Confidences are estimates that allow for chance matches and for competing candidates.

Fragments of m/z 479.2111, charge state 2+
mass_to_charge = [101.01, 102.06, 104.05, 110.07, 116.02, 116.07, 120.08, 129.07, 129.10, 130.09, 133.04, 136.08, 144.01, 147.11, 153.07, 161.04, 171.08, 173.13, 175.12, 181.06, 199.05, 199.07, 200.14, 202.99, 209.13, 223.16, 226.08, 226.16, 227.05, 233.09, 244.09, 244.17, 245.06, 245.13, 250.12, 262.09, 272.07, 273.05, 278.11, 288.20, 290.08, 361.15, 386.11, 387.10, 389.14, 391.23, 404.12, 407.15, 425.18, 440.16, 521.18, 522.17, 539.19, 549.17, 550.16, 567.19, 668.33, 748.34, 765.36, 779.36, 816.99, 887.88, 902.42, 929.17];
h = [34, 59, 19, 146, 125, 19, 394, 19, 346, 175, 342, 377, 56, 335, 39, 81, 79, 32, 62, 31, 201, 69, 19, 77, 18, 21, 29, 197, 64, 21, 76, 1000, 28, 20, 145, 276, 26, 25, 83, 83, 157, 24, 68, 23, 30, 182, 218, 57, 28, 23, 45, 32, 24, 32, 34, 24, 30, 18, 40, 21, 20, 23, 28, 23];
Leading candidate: C[Carbamidomethyl]ENYFPK, 99%
Modifications: carbamidomethylation on C1
Chemical formula: C43H60N10O13S
Calculated monoisotopic mass: 956.4062 Da
Share of listed intensity explained: 74%
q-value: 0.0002
Protein: Serine/threonine protein kinase (HMPREF9195_01334, A0AA87NMB4)
Position in protein: 360-366
Annotation: {"y2": 244.17, "imm. F": 120.08, "imm. Y": 136.08, "y1-H2O": 129.10, "a1": 133.04, "y1": 147.11, "a2": 262.09, "b3": 404.12, "y2-H2O": 226.16, "y3": 391.23, "y1-NH3": 130.09, "b2": 290.08, "internal NY-CO": 250.12, "internal NY": 278.11, "internal EN": 244.09, "b3-H2O": 386.11, "imm. E": 102.06, "internal ENY": 407.15, "b4-NH3": 550.16, "b4-H2O": 549.17, "y5": 668.33, "internal EN-H2O": 226.08, "internal NYF": 425.18, "b2-H2O": 272.07, "a4": 539.19, "b4": 567.19, "b3-NH3": 387.10, "internal FP": 245.13}

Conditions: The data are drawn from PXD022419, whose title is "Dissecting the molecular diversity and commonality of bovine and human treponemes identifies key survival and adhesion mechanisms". Sample conditions: organism: Treponema pedis; material: cell pellet. Proteins were digested with trypsin. Acquisition instrument: Q Exactive.